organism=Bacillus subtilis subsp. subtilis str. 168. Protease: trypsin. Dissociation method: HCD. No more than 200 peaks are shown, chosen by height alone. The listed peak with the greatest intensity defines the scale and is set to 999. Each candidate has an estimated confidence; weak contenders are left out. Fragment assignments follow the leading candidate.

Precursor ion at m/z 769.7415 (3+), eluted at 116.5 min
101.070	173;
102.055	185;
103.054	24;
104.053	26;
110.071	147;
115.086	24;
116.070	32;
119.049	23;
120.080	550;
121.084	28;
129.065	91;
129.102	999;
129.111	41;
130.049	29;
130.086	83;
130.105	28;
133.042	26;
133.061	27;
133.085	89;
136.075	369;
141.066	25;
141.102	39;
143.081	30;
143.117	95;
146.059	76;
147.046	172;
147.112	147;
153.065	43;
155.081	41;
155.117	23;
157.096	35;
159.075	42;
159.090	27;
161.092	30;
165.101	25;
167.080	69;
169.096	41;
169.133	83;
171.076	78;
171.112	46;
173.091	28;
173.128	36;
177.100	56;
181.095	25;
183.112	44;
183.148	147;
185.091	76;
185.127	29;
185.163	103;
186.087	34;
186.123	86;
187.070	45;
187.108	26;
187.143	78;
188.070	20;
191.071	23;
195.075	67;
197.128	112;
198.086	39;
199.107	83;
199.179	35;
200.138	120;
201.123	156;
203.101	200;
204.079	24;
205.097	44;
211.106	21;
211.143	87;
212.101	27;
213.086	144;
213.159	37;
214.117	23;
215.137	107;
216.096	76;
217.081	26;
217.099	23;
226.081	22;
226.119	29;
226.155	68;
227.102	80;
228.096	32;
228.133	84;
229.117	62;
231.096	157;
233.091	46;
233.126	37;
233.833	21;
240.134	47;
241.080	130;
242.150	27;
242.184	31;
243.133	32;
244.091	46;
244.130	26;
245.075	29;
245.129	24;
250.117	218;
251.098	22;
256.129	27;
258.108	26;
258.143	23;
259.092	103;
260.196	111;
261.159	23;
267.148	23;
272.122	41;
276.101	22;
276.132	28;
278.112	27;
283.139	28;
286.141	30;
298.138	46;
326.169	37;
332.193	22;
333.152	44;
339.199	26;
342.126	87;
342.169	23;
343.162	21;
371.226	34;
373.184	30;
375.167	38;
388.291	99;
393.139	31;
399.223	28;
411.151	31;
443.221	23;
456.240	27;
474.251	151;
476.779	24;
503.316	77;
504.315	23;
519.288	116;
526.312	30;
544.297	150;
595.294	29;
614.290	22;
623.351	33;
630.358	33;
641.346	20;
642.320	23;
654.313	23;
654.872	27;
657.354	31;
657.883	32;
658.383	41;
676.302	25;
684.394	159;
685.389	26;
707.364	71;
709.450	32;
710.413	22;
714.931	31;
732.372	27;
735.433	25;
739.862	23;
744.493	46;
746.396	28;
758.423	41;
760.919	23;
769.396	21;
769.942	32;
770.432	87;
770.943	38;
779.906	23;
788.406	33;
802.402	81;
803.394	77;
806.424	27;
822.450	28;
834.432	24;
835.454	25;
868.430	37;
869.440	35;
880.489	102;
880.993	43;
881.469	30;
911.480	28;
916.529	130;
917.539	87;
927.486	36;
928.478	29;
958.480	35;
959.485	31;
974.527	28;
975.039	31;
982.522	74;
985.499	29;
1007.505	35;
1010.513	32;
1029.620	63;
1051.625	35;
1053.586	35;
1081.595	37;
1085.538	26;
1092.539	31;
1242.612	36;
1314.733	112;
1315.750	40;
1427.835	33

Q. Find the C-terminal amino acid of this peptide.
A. Residue: lysine (K).

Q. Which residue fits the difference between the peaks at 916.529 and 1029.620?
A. Here the gap is 113.091, a match for leucine or isoleucine (L/I) with its residue mass of 113.084.

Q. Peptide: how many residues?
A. 21 residues.

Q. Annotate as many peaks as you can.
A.
m/z 147.112: y1+ +K
m/z 260.196: y2+ +L
m/z 388.291: y3+ +K
m/z 503.316: y4+ +N(+0.98)
m/z 744.493: y6+ +KL
m/z 916.529: y8+ +GD
m/z 1029.620: y9+ +I
m/z 1314.733: y12+ +GDL
m/z 657.883: y12++
m/z 1427.835: y13+ +L
m/z 880.489: y16++ +GFQ
m/z 974.527: y18++ +ST
m/z 259.092: b2+ +EE
m/z 129.102: y1-H2O+
m/z 130.086: y1-NH3+
m/z 242.184: y2-H2O+
m/z 241.080: b2-H2O+
m/z 342.126: b3-H2O+
m/z 102.055: a1+
m/z 231.096: a2+
m/z 333.152: internal-GFQ
m/z 399.223: internal-LGDL
m/z 101.070: Q immonium
m/z 120.080: F immonium
m/z 121.084: F immonium 13C
m/z 504.315: y4+ 13C
m/z 658.383: y12++ 13C
m/z 880.993: y16++ 13C
m/z 917.539: y8+ 13C

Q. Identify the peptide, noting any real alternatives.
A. EETSTGFQLGDLIGDKLN(+0.98)KLK
Confidence in the match: high

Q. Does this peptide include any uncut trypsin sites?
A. No cut occurred after K16 and K19, so the count is 2.